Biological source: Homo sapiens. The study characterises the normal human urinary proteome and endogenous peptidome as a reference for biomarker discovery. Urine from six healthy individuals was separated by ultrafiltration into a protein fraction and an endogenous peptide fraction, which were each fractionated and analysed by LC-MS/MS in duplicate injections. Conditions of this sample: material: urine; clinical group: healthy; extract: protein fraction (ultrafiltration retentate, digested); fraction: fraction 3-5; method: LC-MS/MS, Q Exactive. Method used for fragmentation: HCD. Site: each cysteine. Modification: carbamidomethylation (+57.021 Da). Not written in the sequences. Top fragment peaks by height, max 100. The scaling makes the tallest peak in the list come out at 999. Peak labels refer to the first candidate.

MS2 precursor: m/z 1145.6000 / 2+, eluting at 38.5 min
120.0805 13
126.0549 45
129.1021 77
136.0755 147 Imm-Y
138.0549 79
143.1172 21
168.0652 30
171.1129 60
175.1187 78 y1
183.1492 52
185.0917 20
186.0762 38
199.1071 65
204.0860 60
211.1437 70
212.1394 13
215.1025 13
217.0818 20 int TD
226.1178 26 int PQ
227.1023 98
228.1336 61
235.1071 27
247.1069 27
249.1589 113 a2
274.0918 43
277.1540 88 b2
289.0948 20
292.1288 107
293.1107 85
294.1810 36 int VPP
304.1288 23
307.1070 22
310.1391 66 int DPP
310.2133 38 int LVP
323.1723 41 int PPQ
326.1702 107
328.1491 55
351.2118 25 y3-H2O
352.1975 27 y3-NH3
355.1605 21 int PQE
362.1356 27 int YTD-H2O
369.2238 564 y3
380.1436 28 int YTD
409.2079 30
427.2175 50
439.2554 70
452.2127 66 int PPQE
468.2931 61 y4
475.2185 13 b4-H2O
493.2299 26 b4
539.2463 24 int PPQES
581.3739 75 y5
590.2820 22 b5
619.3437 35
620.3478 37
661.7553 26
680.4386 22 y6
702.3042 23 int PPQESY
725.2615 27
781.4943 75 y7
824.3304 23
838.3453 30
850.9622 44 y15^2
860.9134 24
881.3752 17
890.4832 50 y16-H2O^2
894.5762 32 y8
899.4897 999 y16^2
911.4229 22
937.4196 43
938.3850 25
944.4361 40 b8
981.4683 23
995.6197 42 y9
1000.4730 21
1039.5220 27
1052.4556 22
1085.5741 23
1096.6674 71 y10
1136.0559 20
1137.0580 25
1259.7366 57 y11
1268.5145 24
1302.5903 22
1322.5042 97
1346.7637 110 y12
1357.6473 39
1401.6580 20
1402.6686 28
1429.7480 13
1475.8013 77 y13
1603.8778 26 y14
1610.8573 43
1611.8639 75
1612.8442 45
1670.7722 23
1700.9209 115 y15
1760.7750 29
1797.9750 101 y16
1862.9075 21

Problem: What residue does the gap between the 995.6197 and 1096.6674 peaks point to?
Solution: Delta = 101.0477; match: threonine (T) (residue mass 101.0477).

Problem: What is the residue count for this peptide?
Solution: Length: 20 residues.

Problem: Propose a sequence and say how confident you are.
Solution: LYTDPPQESYTTITVLVPPR
Confidence: 0.99